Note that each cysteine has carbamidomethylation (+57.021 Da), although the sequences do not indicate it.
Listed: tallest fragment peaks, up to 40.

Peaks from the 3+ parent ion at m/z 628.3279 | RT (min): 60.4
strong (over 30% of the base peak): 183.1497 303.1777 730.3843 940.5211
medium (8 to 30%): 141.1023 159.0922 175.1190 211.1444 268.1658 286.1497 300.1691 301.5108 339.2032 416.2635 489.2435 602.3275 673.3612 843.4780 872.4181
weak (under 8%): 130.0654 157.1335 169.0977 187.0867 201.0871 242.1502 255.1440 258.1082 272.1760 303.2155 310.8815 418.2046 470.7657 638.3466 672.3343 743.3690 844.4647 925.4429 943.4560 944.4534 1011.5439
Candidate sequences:
  LWDSLGAEAPLGALADQR (firm)
Modifications: none
Calculated mass: 1881.9585 Da
Mass error: +1.8 ppm
Intensity explained: 88%
Neutral mass: 1881.962 Da
Order not shown by the fragments: L1-W2, D3-G6
Matched peaks:
  175.1190 y1
  303.1777 y2
  418.2046 y3
  489.2435 y4
  602.3275 y5
  673.3612 y6
  730.3843 y7
  843.4780 y8
  940.5211 y9
  470.7657 y9²⁺
  1011.5439 y10
  300.1691 b2
  672.3343 b6
  743.3690 b7
  872.4181 b8
  943.4560 b9
  286.1497 y2-NH3
  925.4429 b9-H2O
  272.1760 a2
  141.1023 int AP-CO
  169.0977 int AP
  183.1497 int PL-CO
  201.0871 int AE
  211.1444 int PL
  242.1502 int LGA
  258.1082 int GAE
  268.1658 int PLG
  339.2032 int APLG
  159.0922 imm(W)
  944.4534 b9 13C

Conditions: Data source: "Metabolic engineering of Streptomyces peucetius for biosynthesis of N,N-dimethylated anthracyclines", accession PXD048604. The biological source of the sample is Streptomyces peucetius subsp. caesius. Cleaved with trypsin. Fragmentation: HCD; instrument: Q Exactive HF.